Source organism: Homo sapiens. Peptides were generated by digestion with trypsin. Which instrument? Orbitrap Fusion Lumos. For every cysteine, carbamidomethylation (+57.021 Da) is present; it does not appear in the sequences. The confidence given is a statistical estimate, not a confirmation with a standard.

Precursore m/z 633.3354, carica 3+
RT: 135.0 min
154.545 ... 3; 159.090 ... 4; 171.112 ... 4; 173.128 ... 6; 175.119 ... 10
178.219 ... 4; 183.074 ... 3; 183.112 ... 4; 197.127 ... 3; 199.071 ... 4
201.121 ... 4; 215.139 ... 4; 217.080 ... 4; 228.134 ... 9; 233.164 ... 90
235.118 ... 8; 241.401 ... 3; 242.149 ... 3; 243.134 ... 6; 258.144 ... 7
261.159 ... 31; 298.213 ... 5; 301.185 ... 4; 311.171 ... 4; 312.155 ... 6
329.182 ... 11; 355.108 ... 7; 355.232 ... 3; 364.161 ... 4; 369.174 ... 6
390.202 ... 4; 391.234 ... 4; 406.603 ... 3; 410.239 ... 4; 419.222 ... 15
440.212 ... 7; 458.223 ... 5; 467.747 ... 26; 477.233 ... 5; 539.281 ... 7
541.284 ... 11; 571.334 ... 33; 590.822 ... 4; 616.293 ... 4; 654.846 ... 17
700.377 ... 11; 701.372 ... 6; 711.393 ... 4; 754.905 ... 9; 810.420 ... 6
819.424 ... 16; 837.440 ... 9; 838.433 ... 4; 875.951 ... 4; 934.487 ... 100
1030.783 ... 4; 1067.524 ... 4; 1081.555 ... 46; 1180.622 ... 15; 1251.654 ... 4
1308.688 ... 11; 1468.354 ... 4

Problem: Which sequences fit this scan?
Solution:
  FLESLGAVFPHEPWLR - very high, 99%

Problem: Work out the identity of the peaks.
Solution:
| m/z | ion |
|---|---|
| 159.090 | immonium W |
| 171.112 | int(LG) |
| 173.128 | int(SL-CO) |
| 175.119 | y1 |
| 183.112 | int(SL-H2O) |
| 199.071 | int(ES-H2O) |
| 201.121 | int(SL) |
| 215.139 | int(LE-CO) |
| 217.080 | int(ES) |
| 228.134 | int(GAV) |
| 233.164 | a2 |
| 235.118 | int(PH) |
| 242.149 | int(LGA) |
| 243.134 | int(LE) |
| 258.144 | int(SLG) |
| 261.159 | b2 |
| 329.182 | int(SLGA) |
| 364.161 | int(PHE) |
| 390.202 | b3 |
| 419.222 | y6++ |
| 467.747 | y7++ |
| 477.233 | b4 |
| 541.284 | y8++ |
| 571.334 | y4 |
| 590.822 | y9++ |
| 654.846 | y11++ |
| 700.377 | y5 |
| 711.393 | y12++ |
| 754.905 | y13++ |
| 810.420 | y14-H2O++ |
| 819.424 | y14++ |
| 837.440 | y6 |
| 934.487 | y7 |
| 1081.555 | y8 |
| 1180.622 | y9 |
| 1251.654 | y10 |
| 1308.688 | y11 |

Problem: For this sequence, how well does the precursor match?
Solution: Theory gives m/z 633.3368; the error is then -2.3 ppm.

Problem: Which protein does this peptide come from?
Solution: Phosphatidylinositol N-acetylglucosaminyltransferase subunit Q (PIGQ, Q9BRB3), residues 80 to 95.